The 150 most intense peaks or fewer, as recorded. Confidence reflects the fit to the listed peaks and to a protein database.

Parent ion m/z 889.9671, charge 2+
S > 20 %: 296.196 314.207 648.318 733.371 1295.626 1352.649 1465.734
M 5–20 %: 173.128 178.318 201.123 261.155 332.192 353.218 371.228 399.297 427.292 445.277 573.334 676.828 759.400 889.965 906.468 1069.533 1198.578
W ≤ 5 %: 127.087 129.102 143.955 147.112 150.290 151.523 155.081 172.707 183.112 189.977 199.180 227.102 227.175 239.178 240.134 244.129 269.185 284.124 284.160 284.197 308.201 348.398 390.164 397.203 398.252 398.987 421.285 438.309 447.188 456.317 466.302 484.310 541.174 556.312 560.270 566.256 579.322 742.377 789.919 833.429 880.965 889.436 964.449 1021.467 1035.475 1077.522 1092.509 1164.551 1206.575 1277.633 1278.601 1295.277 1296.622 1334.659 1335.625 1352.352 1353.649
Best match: ISILGPEYFGEQLANK - very strong, 99%
Mods: none | Chemical formula: C82H127N19O25 | Bond coverage: 14 of 15 | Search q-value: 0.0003 | Residues whose order the peaks leave open: G10-E11
Peak assignments: {"147.112": "y1 +K", "261.155": "y2 +N", "332.192": "y3 +A", "445.277": "y4 +L", "573.334": "y5 +Q", "759.400": "y7 +GE", "906.468": "y8 +F", "1069.533": "y9 +Y", "1198.578": "y10 +E", "1295.626": "y11 +P", "648.318": "y11²⁺", "1352.649": "y12 +G", "676.828": "y12²⁺", "1465.734": "y13 +L", "733.371": "y13²⁺", "789.919": "y14²⁺ +I", "833.429": "y15²⁺ +S", "201.123": "b2 +IS", "314.207": "b3 +I", "427.292": "b4 +L", "484.310": "b5 +G", "1334.659": "b12", "129.102": "y1-H2O", "244.129": "y2-NH3", "556.312": "y5-NH3", "742.377": "y7-NH3", "1278.601": "y11-NH3", "1335.625": "y12-NH3", "183.112": "b2-H2O", "296.196": "b3-H2O", "466.302": "b5-H2O", "173.128": "a2", "399.297": "a4", "456.317": "a5", "880.965": "prec-H2O²⁺", "889.965": "prec²⁺", "127.087": "int. GP-CO", "155.081": "int. GP", "199.180": "int. IL-CO", "227.102": "int. PE", "227.175": "int. IL", "284.124": "int. GPE", "284.197": "int. ILG", "371.228": "int. SILG", "390.164": "int. PEY", "447.188": "int. GPEY", "1296.622": "y11 isotope", "1353.649": "y12 isotope"}

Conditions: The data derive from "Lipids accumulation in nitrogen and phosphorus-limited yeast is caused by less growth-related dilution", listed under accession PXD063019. Organisms in this study: Yarrowia lipolytica and Rhodotorula toruloides. Recorded for this sample: strain: IFO0880; material: cells; method: label-free data-dependent acquisition, Orbitrap Fusion Lumos. Protease for the digest: trypsin. Precursor fragmentation: HCD.